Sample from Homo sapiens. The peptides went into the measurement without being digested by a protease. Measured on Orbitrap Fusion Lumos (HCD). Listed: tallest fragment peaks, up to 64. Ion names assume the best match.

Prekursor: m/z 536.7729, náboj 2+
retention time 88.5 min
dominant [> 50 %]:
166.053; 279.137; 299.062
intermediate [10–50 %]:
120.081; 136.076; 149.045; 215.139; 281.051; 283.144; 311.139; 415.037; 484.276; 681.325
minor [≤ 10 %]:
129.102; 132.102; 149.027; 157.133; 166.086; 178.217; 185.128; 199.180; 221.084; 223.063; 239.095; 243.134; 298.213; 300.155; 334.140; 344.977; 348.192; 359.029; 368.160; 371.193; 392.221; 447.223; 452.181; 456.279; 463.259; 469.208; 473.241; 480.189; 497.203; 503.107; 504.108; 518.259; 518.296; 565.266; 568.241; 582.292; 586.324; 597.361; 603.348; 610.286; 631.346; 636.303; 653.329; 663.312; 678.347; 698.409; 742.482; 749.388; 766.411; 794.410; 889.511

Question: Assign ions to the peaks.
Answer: 120.081 [immonium F], 136.076 [immonium Y], 157.133 [internal IA-CO], 166.053 [y1+], 185.128 [internal IA], 215.139 [y2-CH4SO+], 243.134 [internal EI], 279.137 [y2+], 283.144 [a2+], 298.213 [internal IAL], 300.155 [internal GEI], 311.139 [b2+], 334.140 [internal FGE], 368.160 [b3+], 371.193 [internal GEIA], 392.221 [y3+], 447.223 [internal FGEI], 463.259 [y4+], 469.208 [a4+], 497.203 [b4+], 582.292 [a5+], 610.286 [b5+], 653.329 [a6+], 663.312 [b6-H2O+], 681.325 [b6+], 698.409 [y7-CH4SO+], 766.411 [a7+], 794.410 [b7+]

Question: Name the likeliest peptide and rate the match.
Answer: YFGEIALLM[+15.9949]
Assignment confidence: high
Close rivals: nothing close

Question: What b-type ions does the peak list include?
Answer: b2, b3, b4, b5, b6 and b7.

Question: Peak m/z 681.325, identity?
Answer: Ion: b6+. m/z: 681.325. Corresponds to the first 6 residues (YFGEIA), charge 1+.